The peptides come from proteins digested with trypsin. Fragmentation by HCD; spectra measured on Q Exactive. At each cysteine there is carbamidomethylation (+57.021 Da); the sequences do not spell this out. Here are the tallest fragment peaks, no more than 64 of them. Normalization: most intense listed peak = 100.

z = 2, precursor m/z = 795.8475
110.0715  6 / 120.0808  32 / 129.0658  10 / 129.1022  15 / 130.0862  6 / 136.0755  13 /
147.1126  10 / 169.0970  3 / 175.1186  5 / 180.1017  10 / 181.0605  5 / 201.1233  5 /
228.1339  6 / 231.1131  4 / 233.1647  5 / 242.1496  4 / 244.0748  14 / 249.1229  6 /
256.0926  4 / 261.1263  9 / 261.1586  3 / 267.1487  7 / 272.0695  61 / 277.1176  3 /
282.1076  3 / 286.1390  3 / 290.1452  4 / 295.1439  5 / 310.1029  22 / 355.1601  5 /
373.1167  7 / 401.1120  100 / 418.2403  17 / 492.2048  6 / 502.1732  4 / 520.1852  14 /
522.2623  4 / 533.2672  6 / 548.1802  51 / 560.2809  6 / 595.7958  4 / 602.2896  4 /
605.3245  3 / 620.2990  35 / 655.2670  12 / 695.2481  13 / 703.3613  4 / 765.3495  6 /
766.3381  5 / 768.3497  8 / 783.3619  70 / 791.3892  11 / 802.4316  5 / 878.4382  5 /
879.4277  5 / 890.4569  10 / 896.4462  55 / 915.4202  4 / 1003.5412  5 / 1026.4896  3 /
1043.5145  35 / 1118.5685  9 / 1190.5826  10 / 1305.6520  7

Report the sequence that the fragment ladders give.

Precursor (2+) at m/z 795.8475: neutral mass 1589.680 Da.

The y-ion series, read from the C-terminus, with a start of 19.018 (water plus a proton):
y1 147.1126: +128.0948 = K
y3 418.2403: +271.1277 = a gap that fits D + R (order open)
y4 533.2672: +115.0269 = D
y5 620.2990: +87.0318 = S
y6 783.3619: +163.0629 = Y
y7 896.4462: +113.0843 = L/I
y8 1043.5145: +147.0683 = F
y9 1190.5826: +147.0681 = F
Whole peptide (MH+) minus the last y ion: 400.11 = residues left unassigned

Here is the b series, read from the N-terminus and starting from a proton (1.007):
b? 272.0695: +271.0622 = residues left unassigned
b? 401.1120: +129.0425 = E
b? 548.1802: +147.0682 = F
b? 695.2481: +147.0679 = F

Sequence with mass gaps: <gap 271.0622>EFFLYSD<gap 271.1277>K. Each L may be isoleucine.

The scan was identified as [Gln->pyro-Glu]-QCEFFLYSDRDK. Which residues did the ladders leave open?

The gap of 271.0622 is [Gln->pyro-Glu]-QC[Carbamidomethyl], calculated 271.063.
The gap of 271.1277 is RD, calculated 271.128.
Its calculated mass is 1589.682 Da, and the precursor gives 1589.680.

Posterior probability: 0.99
Peak identities: 120.08 (immonium F); 129.10 (y(1)-18); 130.09 (y(1)-17); 136.08 (immonium Y); 147.11 (y(1)); 233.16 (int FL-28); 244.07 (a(2)); 249.12 (int EF-28); 261.16 (int FL); 267.15 (int FF-28); 272.07 (b(2)); 277.12 (int EF); 295.14 (int FF); 373.12 (a(3)); 401.11 (b(3)); 418.24 (y(3)); 520.19 (a(4)); 522.26 (y(8)^2); 533.27 (y(4)); 548.18 (b(4)); 595.80 (y(9)^2); 602.29 (y(5)-18); 620.30 (y(5)); 695.25 (b(5)); 765.35 (y(6)-18); 766.34 (y(6)-17); 783.36 (y(6)); 878.44 (y(7)-18); 879.43 (y(7)-17); 896.45 (y(7)); 1026.49 (y(8)-17); 1043.51 (y(8)); 1190.58 (y(9))